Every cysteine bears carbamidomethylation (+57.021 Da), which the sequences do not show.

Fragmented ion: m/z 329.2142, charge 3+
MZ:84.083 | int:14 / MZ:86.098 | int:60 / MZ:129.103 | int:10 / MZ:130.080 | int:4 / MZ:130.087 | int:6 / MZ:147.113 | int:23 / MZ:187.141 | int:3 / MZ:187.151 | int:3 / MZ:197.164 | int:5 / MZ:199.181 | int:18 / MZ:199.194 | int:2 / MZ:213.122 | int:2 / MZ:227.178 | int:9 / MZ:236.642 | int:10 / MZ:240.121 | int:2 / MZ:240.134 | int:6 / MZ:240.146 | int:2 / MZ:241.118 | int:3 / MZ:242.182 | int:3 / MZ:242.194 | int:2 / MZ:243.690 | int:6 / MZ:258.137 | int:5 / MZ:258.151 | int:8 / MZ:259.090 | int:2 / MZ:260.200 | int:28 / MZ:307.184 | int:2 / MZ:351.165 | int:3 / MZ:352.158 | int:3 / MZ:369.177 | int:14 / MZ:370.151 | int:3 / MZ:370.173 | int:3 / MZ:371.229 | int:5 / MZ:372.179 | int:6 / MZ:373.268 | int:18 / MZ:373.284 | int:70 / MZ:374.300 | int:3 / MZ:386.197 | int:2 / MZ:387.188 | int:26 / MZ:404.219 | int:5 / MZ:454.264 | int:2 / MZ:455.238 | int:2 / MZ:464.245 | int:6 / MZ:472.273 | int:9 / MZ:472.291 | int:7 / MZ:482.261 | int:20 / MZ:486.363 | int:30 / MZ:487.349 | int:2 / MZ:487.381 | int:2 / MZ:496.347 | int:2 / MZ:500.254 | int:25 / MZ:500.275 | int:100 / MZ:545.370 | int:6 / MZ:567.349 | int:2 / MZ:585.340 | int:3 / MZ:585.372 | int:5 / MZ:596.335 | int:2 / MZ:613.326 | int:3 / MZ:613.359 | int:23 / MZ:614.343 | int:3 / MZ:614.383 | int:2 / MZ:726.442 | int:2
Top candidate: KEEILLIK, probability 0.80
Observed mass: 984.621 Da
Peaks accounted for: L/I immonium at 86.098, y1-18 at 129.103, y1-17 at 130.087, y1 at 147.113, y3^2+ at 187.141, internal-IL-28 at 199.181, internal-IL at 227.178, b2-18 at 240.134, b2-17 at 241.118, y4^2+ at 243.690, y2 at 260.200, b5^2+ at 307.184, b3-18 at 369.177, internal-EEI at 372.179, y3 at 373.284, b3 at 387.188, b4-18 at 482.261, y4 at 486.363, b4 at 500.275, b5-17 at 596.335, b5 at 613.359, b6 at 726.442

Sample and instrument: The sample was prepared from Homo sapiens. Recorded for this sample: material: induced pluripotent stem cells; strain: 32R1-P32. Peptides were produced with trypsin as the protease. Instrument for these spectra: TripleTOF 5600.